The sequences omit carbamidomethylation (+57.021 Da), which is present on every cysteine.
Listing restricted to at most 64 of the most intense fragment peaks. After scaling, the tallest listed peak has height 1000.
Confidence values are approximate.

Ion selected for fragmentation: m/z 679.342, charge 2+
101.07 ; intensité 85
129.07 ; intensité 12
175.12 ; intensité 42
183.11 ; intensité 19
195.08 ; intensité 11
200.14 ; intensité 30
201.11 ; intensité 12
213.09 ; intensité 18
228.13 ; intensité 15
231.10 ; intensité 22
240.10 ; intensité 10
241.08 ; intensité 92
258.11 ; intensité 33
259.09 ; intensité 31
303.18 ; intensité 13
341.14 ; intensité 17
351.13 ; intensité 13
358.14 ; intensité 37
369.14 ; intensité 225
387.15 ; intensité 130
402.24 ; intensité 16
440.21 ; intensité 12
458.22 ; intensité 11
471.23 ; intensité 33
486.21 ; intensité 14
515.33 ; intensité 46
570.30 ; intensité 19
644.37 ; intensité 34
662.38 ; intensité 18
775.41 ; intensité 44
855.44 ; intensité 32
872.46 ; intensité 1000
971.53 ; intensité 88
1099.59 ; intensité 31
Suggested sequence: EEQVPMELVQR
Assignment confidence: near certain
Runners-up: none
Mods: none
Chemical formula: C57H96N16O20S
Bond coverage: 9 of 10
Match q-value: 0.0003
Peaks accounted for: 175.12 is y1 | 303.18 is y2 | 402.24 is y3 | 515.33 is y4 | 644.37 is y5 | 775.41 is y6 | 872.46 is y7 | 971.53 is y8 | 1099.59 is y9 | 259.09 is b2 | 387.15 is b3 | 486.21 is b4 | 855.44 is y7-17 | 241.08 is b2-18 | 369.14 is b3-18 | 231.10 is a2 | 458.22 is a4 | 200.14 is QV-28 internal | 228.13 is QV internal | 240.10 is EQ-18 internal | 258.11 is EQ internal | 358.14 is PME internal | 471.23 is PMEL internal | 570.30 is PMELV internal | 101.07 is immonium Q

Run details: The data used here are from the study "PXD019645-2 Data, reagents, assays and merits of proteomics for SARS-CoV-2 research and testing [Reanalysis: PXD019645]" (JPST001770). Proteins were digested with trypsin. The data come from Orbitrap Fusion Lumos.